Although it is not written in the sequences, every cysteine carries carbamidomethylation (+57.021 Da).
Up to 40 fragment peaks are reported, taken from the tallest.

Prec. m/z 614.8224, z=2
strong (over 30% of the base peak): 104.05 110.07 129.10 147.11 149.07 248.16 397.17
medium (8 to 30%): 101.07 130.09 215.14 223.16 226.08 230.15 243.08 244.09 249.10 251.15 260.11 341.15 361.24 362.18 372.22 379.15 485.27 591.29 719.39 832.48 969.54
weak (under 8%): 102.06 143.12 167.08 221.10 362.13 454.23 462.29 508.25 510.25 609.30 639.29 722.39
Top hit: MQHLEQTLTK, probability 99%
Modifications: none
Formula: C52H89N15O17S
Precursor mass error: +1.7 ppm
Share of listed intensity explained: 79%
Backbone bonds with an ion: 8 of 9
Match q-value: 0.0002
Precursor neutral mass: 1227.630 Da
Order not fixed by the main ion series: M1-Q2
Peak annotations:
* 110.07 = imm. H
* 104.05 = imm. M
* 129.10 = y1-H2O
* 147.11 = y1
* 248.16 = y2
* 397.17 = b3
* 130.09 = y1-NH3
* 251.15 = internal HL
* 485.27 = y8^2+
* 832.48 = y7
* 719.39 = y6
* 223.16 = internal HL-CO
* 101.07 = imm. Q
* 969.54 = y8
* 260.11 = b2
* 243.08 = b2-NH3
* 379.15 = b3-H2O
* 230.15 = y2-H2O
* 215.14 = internal TL
* 361.24 = y3
* 508.25 = internal QHLE
* 102.06 = imm. E
* 462.29 = y4
* 510.25 = b4
* 639.29 = b5

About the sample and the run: Derived from Rattus norvegicus. The sample: method: nanoLC-MS/MS, data-dependent acquisition, label-free. The protein sample was treated with trypsin for digestion.